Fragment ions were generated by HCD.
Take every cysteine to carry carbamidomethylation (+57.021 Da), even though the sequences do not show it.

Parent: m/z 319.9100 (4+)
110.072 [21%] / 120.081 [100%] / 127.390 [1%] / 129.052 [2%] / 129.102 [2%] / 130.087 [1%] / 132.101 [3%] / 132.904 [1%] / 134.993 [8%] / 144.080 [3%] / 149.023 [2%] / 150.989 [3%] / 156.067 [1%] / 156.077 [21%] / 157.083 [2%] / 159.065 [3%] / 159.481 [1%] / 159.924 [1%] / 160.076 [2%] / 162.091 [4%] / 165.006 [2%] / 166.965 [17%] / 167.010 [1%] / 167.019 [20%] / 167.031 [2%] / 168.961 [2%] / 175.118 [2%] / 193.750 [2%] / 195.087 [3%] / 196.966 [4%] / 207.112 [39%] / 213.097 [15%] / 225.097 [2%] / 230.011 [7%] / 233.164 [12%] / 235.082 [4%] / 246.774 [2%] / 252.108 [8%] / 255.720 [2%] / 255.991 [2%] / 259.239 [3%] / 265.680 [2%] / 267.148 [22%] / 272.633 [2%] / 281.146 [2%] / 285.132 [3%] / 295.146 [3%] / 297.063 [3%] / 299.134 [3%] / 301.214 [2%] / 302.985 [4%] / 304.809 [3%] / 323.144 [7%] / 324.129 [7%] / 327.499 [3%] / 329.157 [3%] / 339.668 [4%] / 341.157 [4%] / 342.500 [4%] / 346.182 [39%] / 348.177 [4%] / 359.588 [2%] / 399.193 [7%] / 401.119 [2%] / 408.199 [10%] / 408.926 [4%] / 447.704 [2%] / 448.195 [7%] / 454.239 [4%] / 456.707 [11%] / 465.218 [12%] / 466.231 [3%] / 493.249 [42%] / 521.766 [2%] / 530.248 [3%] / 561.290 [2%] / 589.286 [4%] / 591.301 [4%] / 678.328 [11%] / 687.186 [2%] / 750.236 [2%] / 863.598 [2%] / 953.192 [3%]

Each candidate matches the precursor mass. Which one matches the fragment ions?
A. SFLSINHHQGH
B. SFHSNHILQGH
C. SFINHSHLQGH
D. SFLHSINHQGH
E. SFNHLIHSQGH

Which one? C, SFINHSHLQGH.

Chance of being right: 0.99
Explained peaks: [(120.081, "imm. F"), (207.112, "a2"), (156.077, "y1"), (110.072, "imm. H"), (213.097, "y2"), (465.218, "y8^2+"), (456.707, "y8-NH3^2+"), (678.328, "y6"), (408.199, "y7^2+"), (252.108, "int(NH)"), (323.144, "y3-H2O"), (324.129, "y3-NH3"), (399.193, "y7-H2O^2+"), (339.668, "y6^2+"), (591.301, "y5"), (341.157, "y3"), (348.177, "y9^3+"), (454.239, "y4"), (195.087, "y2-H2O"), (521.766, "y9^2+"), (225.097, "int(HS)")]